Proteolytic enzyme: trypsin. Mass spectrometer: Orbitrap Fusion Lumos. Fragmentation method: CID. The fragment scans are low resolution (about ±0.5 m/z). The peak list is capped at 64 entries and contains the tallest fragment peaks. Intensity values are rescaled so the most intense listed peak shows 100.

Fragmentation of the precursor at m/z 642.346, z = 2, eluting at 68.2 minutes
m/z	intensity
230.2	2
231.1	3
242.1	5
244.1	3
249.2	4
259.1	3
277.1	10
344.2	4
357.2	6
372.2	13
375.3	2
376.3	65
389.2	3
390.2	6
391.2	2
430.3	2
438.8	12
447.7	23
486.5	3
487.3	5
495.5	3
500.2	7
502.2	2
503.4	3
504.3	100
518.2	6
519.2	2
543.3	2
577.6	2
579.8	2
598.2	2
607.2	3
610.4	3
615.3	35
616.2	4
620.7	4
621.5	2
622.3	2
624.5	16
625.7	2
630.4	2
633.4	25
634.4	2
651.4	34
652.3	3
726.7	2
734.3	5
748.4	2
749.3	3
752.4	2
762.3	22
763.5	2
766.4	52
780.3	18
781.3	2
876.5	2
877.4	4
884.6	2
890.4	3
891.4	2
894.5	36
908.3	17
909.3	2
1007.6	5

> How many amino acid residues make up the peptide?
Residues: 8.

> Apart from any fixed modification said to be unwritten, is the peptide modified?
Yes. On the peptide: a TMT 6/10/11-plex tag on K8.

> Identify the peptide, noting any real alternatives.
EFIQDFQK(tmt)
Posterior probability: 99%

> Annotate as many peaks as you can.
mz,ion
376.3,y1
504.3,y2
651.4,y3
766.4,y4
894.5,y5
447.7,y5²⁺
1007.6,y6
277.1,b2
390.2,b3
518.2,b4
780.3,b6
908.3,b7
487.3,y2-NH3
749.3,y4-NH3
877.4,y5-NH3
438.8,y5-H2O²⁺
259.1,b2-H2O
372.2,b3-H2O
500.2,b4-H2O
615.3,b5-H2O
762.3,b6-H2O
890.4,b7-H2O
249.2,a2
752.4,a6
391.2,b3 M+1
519.2,b4 M+1
652.3,y3 M+1
781.3,b6 M+1
909.3,b7 M+1